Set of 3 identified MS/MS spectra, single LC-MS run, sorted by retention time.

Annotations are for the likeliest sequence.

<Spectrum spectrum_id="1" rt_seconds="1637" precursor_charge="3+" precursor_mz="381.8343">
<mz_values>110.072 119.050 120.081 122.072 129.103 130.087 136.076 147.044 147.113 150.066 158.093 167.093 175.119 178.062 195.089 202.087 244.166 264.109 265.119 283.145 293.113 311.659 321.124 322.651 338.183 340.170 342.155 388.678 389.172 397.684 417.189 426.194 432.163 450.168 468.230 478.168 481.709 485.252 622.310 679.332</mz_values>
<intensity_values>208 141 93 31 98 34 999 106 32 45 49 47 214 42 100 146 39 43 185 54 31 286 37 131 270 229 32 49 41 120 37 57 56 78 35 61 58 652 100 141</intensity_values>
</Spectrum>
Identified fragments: 110.07 [immonium H]; 120.08 [immonium F]; 136.08 [immonium Y]; 158.09 [y1-NH3]; 167.09 [int(GH-CO)]; 175.12 [y1]; 195.09 [int(GH)]; 265.12 [a2]; 293.11 [b2]; 311.66 [y4++]; 338.18 [y2]; 340.17 [y5++]; 342.16 [int(GHF)]; 389.17 [y6-NH3++]; 397.68 [y6++]; 426.19 [y7++]; 481.71 [y8-H2O++]; 485.25 [y3]; 622.31 [y4]; 679.33 [y5]
Match: YEGN(deam)GHFYR
P(correct): 99%
Competing matches: none close

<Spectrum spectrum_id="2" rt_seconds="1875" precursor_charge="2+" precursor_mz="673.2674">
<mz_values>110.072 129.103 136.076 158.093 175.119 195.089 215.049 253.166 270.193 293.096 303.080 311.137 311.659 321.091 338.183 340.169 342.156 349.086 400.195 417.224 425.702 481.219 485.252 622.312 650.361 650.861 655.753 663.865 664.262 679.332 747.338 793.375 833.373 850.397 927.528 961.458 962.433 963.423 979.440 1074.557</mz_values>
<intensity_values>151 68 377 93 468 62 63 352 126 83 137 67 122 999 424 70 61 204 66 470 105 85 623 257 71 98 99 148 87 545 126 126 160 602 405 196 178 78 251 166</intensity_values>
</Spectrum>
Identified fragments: 110.07 [immonium H]; 136.08 [immonium Y]; 158.09 [y1-NH3]; 175.12 [y1]; 195.09 [int(GH)]; 338.18 [y2]; 340.17 [y5++]; 342.16 [int(GHF)]; 425.70 [y7++]; 481.22 [y8-H2O++]; 485.25 [y3]; 622.31 [y4]; 679.33 [y5]; 793.38 [y6]; 833.37 [y7-NH3]; 850.40 [y7]; 979.44 [y8]
Match: (carb)-C(cam)YEGNGHFYR
P(correct): 90%
Competing matches: none close

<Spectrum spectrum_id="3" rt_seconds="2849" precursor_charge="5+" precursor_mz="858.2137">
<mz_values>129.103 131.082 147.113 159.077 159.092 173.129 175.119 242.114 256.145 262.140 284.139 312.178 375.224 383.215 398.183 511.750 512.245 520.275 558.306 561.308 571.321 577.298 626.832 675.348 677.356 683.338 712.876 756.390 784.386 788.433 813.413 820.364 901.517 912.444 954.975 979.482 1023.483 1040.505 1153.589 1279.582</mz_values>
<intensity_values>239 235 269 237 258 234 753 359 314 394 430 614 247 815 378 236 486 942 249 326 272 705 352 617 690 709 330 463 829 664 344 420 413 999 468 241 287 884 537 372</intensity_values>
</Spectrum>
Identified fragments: 131.08 [int(AS-CO)]; 159.08 [int(AS)]; 159.09 [immonium W]; 175.12 [y1]; 256.15 [int(PW-CO)]; 284.14 [int(PW)]; 312.18 [y2]; 383.22 [y3]; 398.18 [int(PWN)]; 511.75 [y8-H2O++]; 512.25 [y8-NH3++]; 520.28 [y4]; 577.30 [y9++]; 626.83 [y10++]; 677.36 [y11++]; 683.34 [y5]; 712.88 [y12++]; 756.39 [y13++]; 784.39 [y6]; 813.41 [y14++]; 912.44 [y7]; 954.98 [y16++]; 1023.48 [y8-NH3]; 1040.51 [y8]; 1153.59 [y9]
Match: (carb)-EGNGHFYRGKASTDTMGRPC(cam)LPWNSATVLQQTYHAHR
P(correct): 90%
Competing matches: none close

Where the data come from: Species sampled: Homo sapiens. Fragmented using HCD.